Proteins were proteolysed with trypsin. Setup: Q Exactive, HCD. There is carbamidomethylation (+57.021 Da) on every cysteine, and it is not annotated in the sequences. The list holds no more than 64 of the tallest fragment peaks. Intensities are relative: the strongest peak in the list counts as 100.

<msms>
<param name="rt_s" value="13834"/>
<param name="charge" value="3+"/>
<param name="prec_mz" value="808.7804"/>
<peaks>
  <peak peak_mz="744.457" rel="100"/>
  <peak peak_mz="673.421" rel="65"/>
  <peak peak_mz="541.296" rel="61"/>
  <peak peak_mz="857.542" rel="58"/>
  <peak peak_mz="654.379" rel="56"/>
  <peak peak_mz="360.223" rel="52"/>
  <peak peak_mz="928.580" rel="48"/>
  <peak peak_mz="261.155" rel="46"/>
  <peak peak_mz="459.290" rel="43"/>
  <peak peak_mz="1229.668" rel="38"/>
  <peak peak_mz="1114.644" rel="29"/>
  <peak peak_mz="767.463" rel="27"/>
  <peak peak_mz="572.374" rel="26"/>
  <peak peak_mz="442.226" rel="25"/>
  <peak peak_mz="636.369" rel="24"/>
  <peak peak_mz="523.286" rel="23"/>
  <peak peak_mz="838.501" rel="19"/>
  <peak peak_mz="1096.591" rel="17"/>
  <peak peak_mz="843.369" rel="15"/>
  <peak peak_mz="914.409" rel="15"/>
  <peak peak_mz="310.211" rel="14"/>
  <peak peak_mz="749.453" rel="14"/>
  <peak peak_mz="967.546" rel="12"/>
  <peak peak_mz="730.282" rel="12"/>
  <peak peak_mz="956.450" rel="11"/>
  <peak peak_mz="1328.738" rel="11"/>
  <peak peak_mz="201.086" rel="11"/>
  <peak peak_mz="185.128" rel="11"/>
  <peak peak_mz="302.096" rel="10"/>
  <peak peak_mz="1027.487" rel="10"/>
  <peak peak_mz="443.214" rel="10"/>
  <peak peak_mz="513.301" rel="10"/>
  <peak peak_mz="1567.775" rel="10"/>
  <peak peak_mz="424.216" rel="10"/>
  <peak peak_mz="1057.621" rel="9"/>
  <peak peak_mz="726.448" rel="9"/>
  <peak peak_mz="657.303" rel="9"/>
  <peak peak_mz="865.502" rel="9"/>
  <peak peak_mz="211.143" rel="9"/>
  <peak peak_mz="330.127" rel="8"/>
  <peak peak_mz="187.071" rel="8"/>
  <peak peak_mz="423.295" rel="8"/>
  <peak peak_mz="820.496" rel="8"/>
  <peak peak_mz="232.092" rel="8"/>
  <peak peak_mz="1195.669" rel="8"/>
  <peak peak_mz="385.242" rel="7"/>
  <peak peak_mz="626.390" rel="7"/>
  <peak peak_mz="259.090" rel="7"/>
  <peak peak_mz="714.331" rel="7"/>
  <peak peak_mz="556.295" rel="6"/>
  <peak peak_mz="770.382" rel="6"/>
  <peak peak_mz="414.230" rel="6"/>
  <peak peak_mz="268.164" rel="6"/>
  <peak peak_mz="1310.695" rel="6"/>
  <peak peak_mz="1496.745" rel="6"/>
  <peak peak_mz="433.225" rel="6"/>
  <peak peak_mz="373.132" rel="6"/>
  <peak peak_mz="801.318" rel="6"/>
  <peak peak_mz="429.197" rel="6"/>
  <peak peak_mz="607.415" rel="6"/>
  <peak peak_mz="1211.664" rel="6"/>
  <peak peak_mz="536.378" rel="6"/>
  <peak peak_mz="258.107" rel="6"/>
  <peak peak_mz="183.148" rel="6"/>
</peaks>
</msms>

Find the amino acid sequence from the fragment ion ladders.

The precursor's neutral mass is 2423.319 Da, given m/z 808.7804 and charge 3+.

y series from the C-terminal end, starting value H2O + H+ (19.018):
y2 261.155: +242.137 = a gap, perhaps E + L/I, or K + N
y3 360.223: +99.068 = V
y4 459.290: +99.067 = V
y5 572.374: +113.084 = L/I
y6 673.421: +101.047 = T
y7 744.457: +71.036 = A
y8 857.542: +113.085 = L/I
y9 928.580: +71.038 = A
y10 1057.621: +129.041 = E
y11 1114.644: +57.023 = G
y12 1229.668: +115.024 = D
y13 1328.738: +99.070 = V
From the final y ion to the full peptide (MH+): 1095.59 = a gap that this step does not resolve

b series from the N-terminal end, starting value H+ (1.007):
b? 232.092: +231.085 = a gap, perhaps A + C(+57.02)
b? 442.226: +210.134 = a gap, perhaps L/I + P
b? 541.296: +99.070 = V
b? 654.379: +113.083 = L/I
b? 767.463: +113.084 = L/I
b? 838.501: +71.038 = A
b? 967.546: +129.045 = E
b? 1096.591: +129.045 = E
b? 1496.745: +400.154 = a gap that this step does not resolve
b? 1567.775: +71.030 = A

These singly charged ions give only part of the sequence: <gap 231.085><gap 210.134>VLLAEEVDGEALATLVV<gap 242.137>. L is written for L/I.

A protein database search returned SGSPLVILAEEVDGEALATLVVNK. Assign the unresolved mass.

231.085: SGS, 231.086 by calculation
210.134: PL, 210.137 by calculation
242.137: NK, 242.138 by calculation
Its calculated mass is 2423.316 Da, and the precursor gives 2423.319.

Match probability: 0.99
Matched peaks: 261.155 (y2) | 360.223 (y3) | 459.290 (y4) | 572.374 (y5) | 673.421 (y6) | 744.457 (y7) | 857.542 (y8) | 928.580 (y9) | 1057.621 (y10) | 1114.644 (y11) | 1229.668 (y12) | 1328.738 (y13) | 232.092 (b3) | 442.226 (b5) | 541.296 (b6) | 654.379 (b7) | 767.463 (b8) | 838.501 (b9) | 967.546 (b10) | 1096.591 (b11) | 1496.745 (b15) | 1567.775 (b16) | 726.448 (y7-H2O) | 1211.664 (y12-H2O) | 424.216 (b5-H2O) | 523.286 (b6-H2O) | 636.369 (b7-H2O) | 749.453 (b8-H2O) | 820.496 (b9-H2O) | 414.230 (a5) | 513.301 (a6) | 183.148 (PL-CO internal) | 185.128 (LA internal) | 187.071 (GE internal) | 201.086 (AE internal) | 211.143 (PL internal) | 258.107 (GEA internal) | 259.090 (EE internal) | 302.096 (DGE internal) | 310.211 (PLV internal) | 330.127 (AEE internal) | 373.132 (DGEA internal) | 385.242 (ATLV internal) | 423.295 (PLVI internal) | 429.197 (AEEV internal) | 443.214 (LAEE internal) | 536.378 (PLVIL internal) | 607.415 (PLVILA internal)